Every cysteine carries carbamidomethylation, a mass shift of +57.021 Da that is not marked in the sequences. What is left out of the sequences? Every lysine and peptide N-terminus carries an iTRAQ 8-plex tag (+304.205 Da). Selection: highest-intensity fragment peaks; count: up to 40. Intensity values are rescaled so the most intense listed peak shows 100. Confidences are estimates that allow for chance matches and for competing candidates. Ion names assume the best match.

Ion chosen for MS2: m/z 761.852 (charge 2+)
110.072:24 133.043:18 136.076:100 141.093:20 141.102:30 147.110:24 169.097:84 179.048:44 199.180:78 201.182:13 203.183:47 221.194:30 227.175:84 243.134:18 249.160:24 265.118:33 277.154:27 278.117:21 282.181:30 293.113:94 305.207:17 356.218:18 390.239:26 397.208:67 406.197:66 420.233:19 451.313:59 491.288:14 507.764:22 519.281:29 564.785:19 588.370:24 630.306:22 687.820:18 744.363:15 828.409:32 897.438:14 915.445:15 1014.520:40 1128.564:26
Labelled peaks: 179.048 is y1+; 278.117 is y2+; 420.233 is b1+; 828.409 is b5+; 915.445 is b6+; 1014.520 is b7+; 897.438 is b6-H2O+; 133.043 is immonium C(cam)
Best hit: DFGFGSVACVC - 90%
Formula: C59[13C]7H99N16[15N]O20S2
Theoretical neutral mass: 1521.6899 Da
Explained intensity: 14%
Backbone bonds with an ion: 6 of 10
Taxon: Penaeus vannamei
Precursor neutral mass: 1521.689 Da
Specificity: one end was not made by the enzyme
Residues the ladder does not order: F2-G5, A8-C9

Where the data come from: Organism: Penaeus vannamei. Recorded for this sample: material: hepatopancreas; treatment: white spot syndrome virus infection; time: 12 h post infection. The digest was prepared with trypsin. MS instrument: Q Exactive HF.